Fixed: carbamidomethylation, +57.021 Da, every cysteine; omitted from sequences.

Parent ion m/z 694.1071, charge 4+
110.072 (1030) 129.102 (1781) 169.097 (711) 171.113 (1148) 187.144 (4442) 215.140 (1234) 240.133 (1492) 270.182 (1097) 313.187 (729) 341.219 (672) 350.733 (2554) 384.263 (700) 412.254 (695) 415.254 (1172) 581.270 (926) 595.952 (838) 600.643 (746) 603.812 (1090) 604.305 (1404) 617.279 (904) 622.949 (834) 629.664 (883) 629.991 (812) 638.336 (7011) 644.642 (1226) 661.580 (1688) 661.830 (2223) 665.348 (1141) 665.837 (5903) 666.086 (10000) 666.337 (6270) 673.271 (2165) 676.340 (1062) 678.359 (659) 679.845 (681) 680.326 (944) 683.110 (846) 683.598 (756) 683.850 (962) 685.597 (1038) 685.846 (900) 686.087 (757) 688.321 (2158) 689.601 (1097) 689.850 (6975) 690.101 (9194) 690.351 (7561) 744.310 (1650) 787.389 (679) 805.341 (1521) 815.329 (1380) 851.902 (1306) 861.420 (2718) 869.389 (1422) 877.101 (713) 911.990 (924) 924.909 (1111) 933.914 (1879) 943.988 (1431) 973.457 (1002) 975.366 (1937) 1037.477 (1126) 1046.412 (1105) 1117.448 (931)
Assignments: 350.73 -> y5++, 415.25 -> y6++ +E, 600.64 -> y14+++, 638.34 -> y15+++ +L, 861.42 -> b7+, 665.35 -> b11++, 787.39 -> b13++ +DE, 1037.48 -> b17++, 169.10 -> b2-NH3+, 689.60 -> precursor-H2O++++, 689.85 -> precursor-NH3++++, 313.19 -> internal LQA, 690.10 -> precursor-NH3++++ M+1, 690.35 -> precursor-NH3++++ M+2
Peptide: KGQFERDLQARDEQNEEKRRQL (confidence 0.90)
Modifications: none
Chemical formula: C114H189N41O40
Calculated monoisotopic mass: 2772.4016 Da
Mass error: -0.8 ppm
Matched intensity: 35%
Backbone bonds with an ion: 6 of 21
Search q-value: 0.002
Taxon: Homo sapiens

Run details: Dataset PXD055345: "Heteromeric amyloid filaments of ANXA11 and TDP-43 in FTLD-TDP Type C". Sample: Homo sapiens. Experimental condition: material: prefrontal cortex, sarkosyl-insoluble filament extract; clinical group: FTLD-TDP type C; extract: sarkosyl-insoluble, chymotrypsin digest; fraction: 3. Peptides were produced with chymotrypsin as the protease. MS2 spectra: HCD, acquired on Q Exactive Plus.